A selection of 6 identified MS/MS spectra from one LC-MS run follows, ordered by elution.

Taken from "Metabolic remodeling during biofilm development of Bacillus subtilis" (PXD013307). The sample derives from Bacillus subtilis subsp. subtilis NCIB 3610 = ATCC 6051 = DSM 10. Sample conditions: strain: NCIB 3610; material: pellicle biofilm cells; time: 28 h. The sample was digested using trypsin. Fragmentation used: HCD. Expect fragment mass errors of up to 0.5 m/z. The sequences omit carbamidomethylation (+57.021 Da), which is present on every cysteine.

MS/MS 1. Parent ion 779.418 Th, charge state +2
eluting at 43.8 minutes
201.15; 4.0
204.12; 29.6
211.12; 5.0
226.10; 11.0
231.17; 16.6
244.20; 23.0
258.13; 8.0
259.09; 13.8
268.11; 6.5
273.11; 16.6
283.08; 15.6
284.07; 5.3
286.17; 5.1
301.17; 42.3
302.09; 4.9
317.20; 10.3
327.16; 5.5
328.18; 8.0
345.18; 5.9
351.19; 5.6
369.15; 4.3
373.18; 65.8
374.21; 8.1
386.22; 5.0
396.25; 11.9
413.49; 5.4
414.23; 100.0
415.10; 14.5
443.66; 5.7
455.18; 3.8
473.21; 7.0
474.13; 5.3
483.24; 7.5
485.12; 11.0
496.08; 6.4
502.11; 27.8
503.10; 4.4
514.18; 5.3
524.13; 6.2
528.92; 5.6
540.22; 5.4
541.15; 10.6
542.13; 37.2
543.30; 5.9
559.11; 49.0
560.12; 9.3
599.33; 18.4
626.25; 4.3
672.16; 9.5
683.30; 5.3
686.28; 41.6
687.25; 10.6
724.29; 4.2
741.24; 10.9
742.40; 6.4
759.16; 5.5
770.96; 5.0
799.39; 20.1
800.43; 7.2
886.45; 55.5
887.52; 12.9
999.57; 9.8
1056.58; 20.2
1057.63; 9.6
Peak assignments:
y(2) +GK	204.12
y(3) +L	317.20
y(4) +P	414.23
y(6) +GK	599.33
y(7) +S	686.28
y(8) +L	799.39
y(9) +S	886.45
y(9) 2+	443.66
y(10) +L	999.57
y(11) +G	1056.58
y(11) 2+	528.92
b(2) +[-17.0265]-QF	259.09
b(3) +N	373.18
b(4) +E	502.11
b(5) +G	559.11
b(6) +L	672.16
b(7) +S	759.16
y(4)-H2O	396.25
b(4)-NH3	485.12
b(5)-H2O	541.15
b(5)-NH3	542.13
b(7)-H2O	741.24
a(2)	231.17
a(3)	345.18
b(3) 13C	374.21
y(4) 13C	415.10
b(4) 13C	503.10
b(5)-NH3 13C	543.30
b(5) 13C	560.12
y(7) 13C	687.25
b(7)-H2O 13C	742.40
y(8) 13C	800.43
y(9) 13C	887.52
y(11) 13C	1057.63
Sequence: [-17.0265]-QFNEGLSLSGKPLGK
Match confidence: confident, 99%
Protein's organism: Bacillus subtilis

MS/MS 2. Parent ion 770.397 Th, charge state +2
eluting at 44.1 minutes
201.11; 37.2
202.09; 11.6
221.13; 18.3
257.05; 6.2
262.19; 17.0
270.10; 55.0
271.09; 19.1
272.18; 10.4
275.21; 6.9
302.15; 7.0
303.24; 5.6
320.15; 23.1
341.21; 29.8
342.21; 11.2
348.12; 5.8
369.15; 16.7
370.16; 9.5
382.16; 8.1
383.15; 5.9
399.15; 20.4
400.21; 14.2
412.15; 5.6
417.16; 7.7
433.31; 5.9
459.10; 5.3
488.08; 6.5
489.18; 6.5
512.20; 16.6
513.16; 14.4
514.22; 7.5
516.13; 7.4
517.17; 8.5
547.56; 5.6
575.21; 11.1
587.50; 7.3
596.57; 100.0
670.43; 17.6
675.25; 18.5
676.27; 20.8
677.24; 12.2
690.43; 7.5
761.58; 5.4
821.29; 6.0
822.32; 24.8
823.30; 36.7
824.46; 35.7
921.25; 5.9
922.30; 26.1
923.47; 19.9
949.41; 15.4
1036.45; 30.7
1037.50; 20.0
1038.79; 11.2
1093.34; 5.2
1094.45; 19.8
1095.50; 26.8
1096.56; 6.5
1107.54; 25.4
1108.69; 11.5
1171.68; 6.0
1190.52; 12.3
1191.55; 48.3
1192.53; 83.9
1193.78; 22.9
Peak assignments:
y(5)	575.21
y(6) +D	690.43
y(7) +M	821.29
y(9) +GA	949.41
y(10) +S	1036.45
y(11) +A	1107.54
b(2) +YG	221.13
b(3) +V	320.15
b(4) +L	433.31
y(2)-H2O	270.10
b(3)-H2O	302.15
p-H2O 2+	761.58
y(10) 13C	1037.50
y(11) 13C	1108.69
Sequence: YGVLASGAMDTVSLR
Match confidence: fairly confident, 90%
Protein's organism: Bacillus subtilis

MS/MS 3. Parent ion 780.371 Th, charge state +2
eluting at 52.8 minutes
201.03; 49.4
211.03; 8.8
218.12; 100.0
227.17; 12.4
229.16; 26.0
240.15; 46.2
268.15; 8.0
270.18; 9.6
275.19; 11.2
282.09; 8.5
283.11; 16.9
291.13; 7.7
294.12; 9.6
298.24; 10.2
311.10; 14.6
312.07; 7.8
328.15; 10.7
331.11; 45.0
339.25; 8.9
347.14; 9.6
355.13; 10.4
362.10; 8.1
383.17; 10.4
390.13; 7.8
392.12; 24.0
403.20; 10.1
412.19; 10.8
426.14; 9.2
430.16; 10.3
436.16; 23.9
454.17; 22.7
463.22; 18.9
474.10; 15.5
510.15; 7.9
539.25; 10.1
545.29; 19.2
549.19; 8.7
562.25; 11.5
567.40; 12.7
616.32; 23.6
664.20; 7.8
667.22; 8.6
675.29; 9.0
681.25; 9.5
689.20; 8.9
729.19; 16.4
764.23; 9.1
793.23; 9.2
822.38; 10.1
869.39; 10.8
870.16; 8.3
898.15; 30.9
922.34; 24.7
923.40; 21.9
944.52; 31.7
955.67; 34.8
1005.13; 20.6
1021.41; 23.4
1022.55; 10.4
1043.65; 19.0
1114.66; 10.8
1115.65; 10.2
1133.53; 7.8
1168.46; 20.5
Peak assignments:
y(4)	436.16
y(5) +I	549.19
y(6) +D	664.20
y(7) +E	793.23
y(8) +E	922.34
y(9) +V	1021.41
y(10) +F	1168.46
b(2) +DL	229.16
b(3) +Y	392.12
b(4) +F	539.25
y(3)-H2O	331.11
b(2)-H2O	211.03
a(2)	201.03
y(9) 13C	1022.55
Sequence: DLYFVEEDISAMK
Match confidence: confident, 98%
Protein's organism: Bacillus subtilis

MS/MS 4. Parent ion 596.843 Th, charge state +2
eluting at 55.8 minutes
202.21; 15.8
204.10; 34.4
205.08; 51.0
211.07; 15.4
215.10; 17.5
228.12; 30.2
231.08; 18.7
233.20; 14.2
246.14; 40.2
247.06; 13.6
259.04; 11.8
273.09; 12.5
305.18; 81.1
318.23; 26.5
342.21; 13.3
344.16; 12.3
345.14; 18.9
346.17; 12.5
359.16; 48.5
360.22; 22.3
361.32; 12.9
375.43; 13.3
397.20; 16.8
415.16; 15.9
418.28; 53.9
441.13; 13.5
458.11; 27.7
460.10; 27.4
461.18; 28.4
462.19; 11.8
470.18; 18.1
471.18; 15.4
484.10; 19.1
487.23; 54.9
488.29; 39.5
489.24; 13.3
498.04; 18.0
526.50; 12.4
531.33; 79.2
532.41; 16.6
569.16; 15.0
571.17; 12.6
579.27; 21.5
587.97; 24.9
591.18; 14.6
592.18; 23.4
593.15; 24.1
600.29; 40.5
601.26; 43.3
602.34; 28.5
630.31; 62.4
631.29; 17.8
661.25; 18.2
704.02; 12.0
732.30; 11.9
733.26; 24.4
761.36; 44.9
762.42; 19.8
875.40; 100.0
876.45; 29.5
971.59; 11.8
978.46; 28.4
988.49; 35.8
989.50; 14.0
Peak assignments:
y(2) +GK	204.10
y(3) +T	305.18
y(4) +I	418.28
y(5) +L	531.33
y(6) +V	630.31
y(7) +M	761.36
y(8) +N	875.40
y(9) +L	988.49
b(2) +GF	205.08
b(3) +L	318.23
b(4)-NH3	415.16
b(9)-H2O or y(9)-NH3	971.59
p-H2O 2+	587.97
y(5) 13C	532.41
y(6) 13C	631.29
y(7) 13C	762.42
y(8) 13C	876.45
Sequence: GFLNMVLITGK
Match confidence: confident, 99%
Protein's organism: Bacillus subtilis

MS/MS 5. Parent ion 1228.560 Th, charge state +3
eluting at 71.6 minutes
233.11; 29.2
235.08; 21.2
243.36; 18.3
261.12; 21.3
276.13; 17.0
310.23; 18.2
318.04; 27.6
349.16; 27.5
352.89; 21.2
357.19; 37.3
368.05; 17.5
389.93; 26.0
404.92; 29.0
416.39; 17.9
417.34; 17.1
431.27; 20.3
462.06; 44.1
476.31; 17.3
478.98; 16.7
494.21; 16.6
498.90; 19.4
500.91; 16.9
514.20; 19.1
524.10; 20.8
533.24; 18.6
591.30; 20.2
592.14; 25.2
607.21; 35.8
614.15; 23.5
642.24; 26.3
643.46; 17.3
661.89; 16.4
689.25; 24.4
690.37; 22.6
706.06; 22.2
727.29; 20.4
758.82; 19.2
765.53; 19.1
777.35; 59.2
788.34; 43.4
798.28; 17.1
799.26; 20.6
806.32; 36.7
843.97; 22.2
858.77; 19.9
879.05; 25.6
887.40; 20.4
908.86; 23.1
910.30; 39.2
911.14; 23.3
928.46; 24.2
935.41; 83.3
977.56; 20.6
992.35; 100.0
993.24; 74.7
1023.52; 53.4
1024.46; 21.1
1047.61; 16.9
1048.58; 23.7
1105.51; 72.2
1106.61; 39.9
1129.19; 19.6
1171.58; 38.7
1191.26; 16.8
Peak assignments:
y(2) +TR	276.13
y(3) +W	462.06
y(4) +E	591.30
y(5) +W	777.35
y(7) +GT	935.41
y(8) +G	992.35
y(9) +I	1105.51
y(12) 2+ +CGM	727.29
y(20) 2+	1129.19
b(3) +ELN	357.19
b(4) +H	494.21
b(5) +L	607.21
b(8) +TSD	910.30
b(9) +I	1023.52
b(8) 13C	911.14
y(8) 13C	993.24
b(9) 13C	1024.46
y(9) 13C	1106.61
Sequence: ELNHLTSDIFEQNGESPYGVCGMIGGTWEWTR
Match confidence: confident, 99%
Protein's organism: Bacillus subtilis

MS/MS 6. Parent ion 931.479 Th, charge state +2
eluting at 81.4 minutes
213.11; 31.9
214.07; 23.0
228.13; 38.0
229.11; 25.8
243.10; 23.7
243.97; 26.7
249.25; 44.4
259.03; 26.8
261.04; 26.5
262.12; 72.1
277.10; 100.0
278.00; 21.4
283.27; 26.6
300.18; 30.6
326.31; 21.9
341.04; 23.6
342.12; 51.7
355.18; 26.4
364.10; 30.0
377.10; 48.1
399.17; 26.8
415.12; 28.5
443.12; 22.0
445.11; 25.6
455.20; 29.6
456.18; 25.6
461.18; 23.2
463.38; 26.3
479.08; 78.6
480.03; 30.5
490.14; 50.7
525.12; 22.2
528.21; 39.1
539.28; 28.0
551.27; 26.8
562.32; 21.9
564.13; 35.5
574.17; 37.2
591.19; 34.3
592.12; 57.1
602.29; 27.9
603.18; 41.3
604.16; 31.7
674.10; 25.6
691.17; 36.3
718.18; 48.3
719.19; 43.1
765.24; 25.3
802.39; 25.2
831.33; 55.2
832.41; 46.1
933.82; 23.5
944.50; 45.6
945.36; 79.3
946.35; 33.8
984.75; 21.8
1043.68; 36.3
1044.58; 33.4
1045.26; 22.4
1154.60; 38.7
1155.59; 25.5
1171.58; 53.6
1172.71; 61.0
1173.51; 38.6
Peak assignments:
y(2) +DK	262.12
y(3) +D	377.10
y(4) +L	490.14
y(5) +L	603.18
y(6) +D	718.18
y(7) +L	831.33
y(8) +L	944.50
y(9) +V	1043.68
y(10) +Q	1171.58
b(2) +M[+15.9949]E	277.10
b(3) +S	364.10
b(4) +D	479.08
b(5) +L	592.12
b(6) +V	691.17
y(2)-H2O	243.97
b(2)-H2O	259.03
b(4)-H2O	461.18
b(5)-H2O	574.17
b(7)-NH3	802.39
a(5)	564.13
b(4) 13C	480.03
Sequence: M[+15.9949]ESDLVQVLLDLLDDK
Match confidence: confident, 99%
Protein's organism: Bacillus subtilis